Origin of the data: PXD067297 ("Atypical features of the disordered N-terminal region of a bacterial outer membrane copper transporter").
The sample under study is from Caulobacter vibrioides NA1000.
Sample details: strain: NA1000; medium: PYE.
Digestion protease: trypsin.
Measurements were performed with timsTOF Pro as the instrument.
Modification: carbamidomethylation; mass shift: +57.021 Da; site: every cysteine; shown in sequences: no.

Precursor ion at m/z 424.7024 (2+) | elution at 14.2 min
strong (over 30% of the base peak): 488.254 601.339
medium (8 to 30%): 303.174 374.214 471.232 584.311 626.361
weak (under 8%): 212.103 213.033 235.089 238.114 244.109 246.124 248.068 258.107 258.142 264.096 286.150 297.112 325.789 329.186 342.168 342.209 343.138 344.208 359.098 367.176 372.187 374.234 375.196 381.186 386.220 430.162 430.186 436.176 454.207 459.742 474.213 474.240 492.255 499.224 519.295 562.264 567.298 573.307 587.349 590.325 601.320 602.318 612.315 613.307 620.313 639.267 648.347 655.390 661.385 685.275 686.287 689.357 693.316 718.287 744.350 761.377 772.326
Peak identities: 248.07 -> b2, 286.15 -> y3-NH3, 303.17 -> y3, 343.14 -> b3-H2O, 374.21 -> y4, 381.19 -> y7++, 471.23 -> y5-NH3, 488.25 -> y5, 584.31 -> y6-NH3, 601.34 -> y6, 744.35 -> y7-NH3, 761.38 -> y7
Best candidate: SCLNAGAR
Chance of being right: 0.99
Chemical formula: C32H57N13O12S
Calculated monoisotopic mass: 847.3970 Da
Share of listed intensity explained: 59%
Cleavages seen: 5 of 7
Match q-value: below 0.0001
From protein: Cell shape-determining protein MreB (mreB, A0A0H3C7V4)
Location: 126-133
Precursor neutral mass: 847.390 Da
Termini: one end was not made by the enzyme